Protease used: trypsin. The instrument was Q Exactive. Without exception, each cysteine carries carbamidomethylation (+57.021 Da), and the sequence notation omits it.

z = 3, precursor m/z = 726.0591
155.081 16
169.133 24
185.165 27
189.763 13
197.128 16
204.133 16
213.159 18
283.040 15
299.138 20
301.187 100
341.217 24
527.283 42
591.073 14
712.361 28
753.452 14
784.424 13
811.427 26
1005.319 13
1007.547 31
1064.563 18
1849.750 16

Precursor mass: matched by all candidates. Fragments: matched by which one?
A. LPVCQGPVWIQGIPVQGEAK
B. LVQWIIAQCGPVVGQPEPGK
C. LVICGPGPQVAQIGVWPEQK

The peptide is LVQWIIAQCGPVVGQPEPGK (B). A count of matched b and y ions gives 0 for A, 10 for B and 1 for C.

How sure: 99%
Annotated peaks:
204.13 y2
301.19 y3
527.28 y5
712.36 y7
811.43 y8
1007.55 y10
1064.56 y11
213.16 b2
341.22 b3
753.45 b6
185.17 a2
155.08 int. GP
169.13 int. PV-CO
197.13 int. PV